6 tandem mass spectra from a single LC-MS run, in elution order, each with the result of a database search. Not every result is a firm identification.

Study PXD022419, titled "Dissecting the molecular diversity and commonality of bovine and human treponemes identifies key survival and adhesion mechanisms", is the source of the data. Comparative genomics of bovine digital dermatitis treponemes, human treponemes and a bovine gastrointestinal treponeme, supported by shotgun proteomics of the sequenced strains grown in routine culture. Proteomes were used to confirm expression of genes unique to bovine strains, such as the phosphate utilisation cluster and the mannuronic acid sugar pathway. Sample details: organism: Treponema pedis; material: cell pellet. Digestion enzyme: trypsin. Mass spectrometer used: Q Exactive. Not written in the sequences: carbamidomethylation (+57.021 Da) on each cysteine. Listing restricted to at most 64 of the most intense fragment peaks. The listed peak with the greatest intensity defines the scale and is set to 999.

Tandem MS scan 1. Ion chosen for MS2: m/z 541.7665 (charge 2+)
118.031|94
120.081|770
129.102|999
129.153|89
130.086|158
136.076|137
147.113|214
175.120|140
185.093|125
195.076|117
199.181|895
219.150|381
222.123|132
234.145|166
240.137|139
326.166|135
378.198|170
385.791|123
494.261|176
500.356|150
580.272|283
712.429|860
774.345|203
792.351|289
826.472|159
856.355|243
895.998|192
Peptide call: LIEM[Oxidation]AMSGSK (95%)
Elemental formula: C44H79N11O16S2
Theoretical neutral mass: 1081.5148 Da
Bonds covered: 5 of 9
Protein match: Protein translocase subunit SecD (secD, S5ZWP1)
Position in protein: 61-70
Observed mass: 1081.518 Da
Assignments: 129.102: y1-H2O+; 199.181: a2+; 792.351: y8-CH4SO+; 580.272: y6+; 856.355: y8+; 147.113: y1+; 774.345: b7-H2O+; 378.198: y4+; 234.145: y2+; 130.086: y1-NH3+

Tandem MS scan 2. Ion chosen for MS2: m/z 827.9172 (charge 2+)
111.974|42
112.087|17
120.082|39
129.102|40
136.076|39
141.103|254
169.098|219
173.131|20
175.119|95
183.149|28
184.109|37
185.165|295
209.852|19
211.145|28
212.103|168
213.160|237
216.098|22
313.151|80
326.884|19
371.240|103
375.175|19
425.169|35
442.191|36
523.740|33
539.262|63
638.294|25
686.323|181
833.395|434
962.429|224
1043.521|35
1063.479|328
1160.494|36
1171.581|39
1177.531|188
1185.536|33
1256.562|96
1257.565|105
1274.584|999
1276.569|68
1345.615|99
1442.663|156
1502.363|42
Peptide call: VLPAPNTEFFSNYR (99%)
Elemental formula: C77H111N19O22
Theoretical neutral mass: 1653.8151 Da
Bonds covered: 10 of 13
Protein match: Lipoprotein (TPE_2796, S6A2D3)
Position in protein: 43-56
Observed mass: 1653.820 Da
Assignments: 1274.584: y10+; 833.395: y6+; 1063.479: y8+; 185.165: a2+; 141.103: int(PA-CO); 213.160: b2+; 962.429: y7+; 169.098: int(PA); 1177.531: y9+; 686.323: y5+; 212.103: int(PN); 1442.663: y12+; 1257.565: y10-NH3+; 1345.615: y11+; 1256.562: y10-H2O+; 175.119: y1+; 313.151: int(PNT); 539.262: y4+; 120.082: imm. F; 136.076: imm. Y; 184.109: int(PN-CO); 442.191: int(PNTE); 1160.494: y9-NH3+; 523.740: y8-NH3++; 183.149: int(LP-CO); 211.145: int(LP); 216.098: int(NT); 112.087: imm. R-NH3

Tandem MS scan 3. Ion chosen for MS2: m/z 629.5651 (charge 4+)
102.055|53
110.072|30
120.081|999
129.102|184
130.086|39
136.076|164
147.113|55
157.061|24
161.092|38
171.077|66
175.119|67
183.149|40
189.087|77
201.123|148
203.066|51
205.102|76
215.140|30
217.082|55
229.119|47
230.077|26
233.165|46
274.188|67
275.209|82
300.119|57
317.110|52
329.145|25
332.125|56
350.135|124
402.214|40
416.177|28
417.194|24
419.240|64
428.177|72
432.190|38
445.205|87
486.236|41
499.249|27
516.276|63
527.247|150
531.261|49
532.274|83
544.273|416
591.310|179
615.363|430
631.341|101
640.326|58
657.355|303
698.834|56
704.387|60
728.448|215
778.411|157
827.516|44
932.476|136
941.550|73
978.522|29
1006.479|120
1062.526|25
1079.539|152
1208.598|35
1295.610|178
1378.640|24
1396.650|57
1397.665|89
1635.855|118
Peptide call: KSDNVLFSDITSEFNNLSNDKK (99%)
Elemental formula: C108H171N29O40
Theoretical neutral mass: 2514.2238 Da
Bonds covered: 13 of 21
Protein match: Family 1 extracellular solute-binding protein (TPE_2451, S5ZWW4)
Position in protein: 208-229
Observed mass: 2514.231 Da
Assignments: 120.081: imm. F; 544.273: b5+; 657.355: b6+; 129.102: y1-H2O+; 591.310: y5+; 1295.610: y11+; 1079.539: y9+; 527.247: b5-NH3+; 201.123: int(LS); 932.476: y8+; 350.135: int(FSD); 1006.479: b9+; 1397.665: y12+ M+1; 445.205: b4+; 275.209: y2+; 189.087: int(TS); 428.177: b4-NH3+; 171.077: int(TS-H2O); 516.276: a5+; 704.387: y6+; 640.326: b6-NH3+; 1396.650: y12+; 698.834: y12++; 332.125: int(FSD-H2O); 147.113: y1+; 217.082: int(SE); 102.055: imm. E; 317.110: int(SDN); 203.066: int(SD); 229.119: int(DI); 130.086: y1-NH3+; 161.092: int(TS-CO); 1208.598: y10+; 215.140: int(IT); 416.177: int(SDNV); 230.077: int(DN); 329.145: int(DNV); 1062.526: y9-NH3+; 417.194: int(SDIT); 1378.640: y12-H2O+
Likely interfering peptide: LGM[Oxidation]NVIPVPFR/2 at m/z 629.85, with 175.119: y1+; 419.240: y3+; 432.190: b4+; 531.261: b5+; 615.363: y5+; 728.448: y6+; 827.516: y7+; 941.550: y8+

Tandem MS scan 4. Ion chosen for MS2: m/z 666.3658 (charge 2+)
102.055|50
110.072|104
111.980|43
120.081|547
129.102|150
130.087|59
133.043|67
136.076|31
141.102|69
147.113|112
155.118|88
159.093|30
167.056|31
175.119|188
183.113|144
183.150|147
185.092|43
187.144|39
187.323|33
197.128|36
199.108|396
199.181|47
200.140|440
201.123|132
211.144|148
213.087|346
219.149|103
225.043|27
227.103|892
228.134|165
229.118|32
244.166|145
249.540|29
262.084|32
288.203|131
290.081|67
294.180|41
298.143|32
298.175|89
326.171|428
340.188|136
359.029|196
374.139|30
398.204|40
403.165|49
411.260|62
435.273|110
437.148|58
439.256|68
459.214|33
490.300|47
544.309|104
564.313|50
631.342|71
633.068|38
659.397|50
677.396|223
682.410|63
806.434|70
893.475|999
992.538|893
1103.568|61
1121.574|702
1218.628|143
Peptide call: LPEVSELEFIR (99%)
Elemental formula: C61H98N14O19
Theoretical neutral mass: 1330.7133 Da
Bonds covered: 10 of 10
Protein match: Probable glycine dehydrogenase (decarboxylating) subunit 2 (gcvP2, S6A4C1)
Position in protein: 39-49
Observed mass: 1330.717 Da
Assignments: 893.475: y7+; 992.538: y8+; 227.103: int(PE); 1121.574: y9+; 120.081: imm. F; 326.171: int(PEV); 199.108: int(PE-CO); 677.396: y5+; 175.119: y1+; 211.144: b2+; 183.150: a2+; 1218.628: y10+; 340.188: b3+; 201.123: int(EV-CO); 288.203: y2+; 435.273: y3+; 806.434: y6+; 439.256: b4+; 411.260: a4+; 1103.568: y9-H2O+; 102.055: imm. E; 564.313: y4+; 659.397: y5-H2O+; 229.118: int(EV)

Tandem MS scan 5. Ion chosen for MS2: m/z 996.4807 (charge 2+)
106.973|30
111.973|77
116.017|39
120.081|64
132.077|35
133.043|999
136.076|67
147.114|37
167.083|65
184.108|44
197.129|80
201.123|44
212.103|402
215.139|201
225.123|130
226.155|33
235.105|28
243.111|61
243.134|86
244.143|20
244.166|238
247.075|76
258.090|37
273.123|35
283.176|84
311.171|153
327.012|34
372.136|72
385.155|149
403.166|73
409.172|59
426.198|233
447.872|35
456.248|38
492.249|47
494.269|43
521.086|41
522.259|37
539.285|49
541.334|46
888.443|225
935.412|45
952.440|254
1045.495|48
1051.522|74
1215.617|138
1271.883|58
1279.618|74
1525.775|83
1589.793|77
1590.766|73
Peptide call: ELCPNVDLVTMDITM[Oxidation]PK (95%)
Elemental formula: C84H142N20O29S3
Theoretical neutral mass: 1990.9414 Da
Bonds covered: 8 of 16
Observed mass: 1990.947 Da
Assignments: 133.043: imm. C(cam); 952.440: y8+; 244.166: y2+; 426.198: int(PNVD); 215.139: a2+; 311.171: int(PNV); 385.155: b3-H2O+; 225.123: b2-H2O+; 243.134: b2+; 1589.793: y14+; 1279.618: y11+; 1051.522: y9+; 403.166: b3+; 372.136: int(CPN); 539.285: int(PNVDL); 492.249: y4+; 541.334: y5-CH4SO+; 935.412: y8-NH3+; 147.114: y1+; 226.155: y2-H2O+

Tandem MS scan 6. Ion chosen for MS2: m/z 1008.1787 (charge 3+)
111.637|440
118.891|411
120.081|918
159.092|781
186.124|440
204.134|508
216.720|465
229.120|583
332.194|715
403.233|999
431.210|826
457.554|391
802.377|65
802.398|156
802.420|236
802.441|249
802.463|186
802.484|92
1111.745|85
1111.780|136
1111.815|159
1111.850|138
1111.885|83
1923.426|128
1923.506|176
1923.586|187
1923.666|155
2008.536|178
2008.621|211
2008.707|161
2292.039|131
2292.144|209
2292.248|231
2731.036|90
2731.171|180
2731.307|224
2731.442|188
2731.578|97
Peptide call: VETLDPWFLFGLGVVCGCGIAGSAIAQGK (60%)
Observed mass: 3021.514 Da
Assignments: 403.233: y4+; 120.081: imm. F; 431.210: int(PWF); 159.092: imm. W; 332.194: y3+; 229.120: b2+; 204.134: y2+; 186.124: y2-H2O+; 802.441: y9+; 2292.144: b21+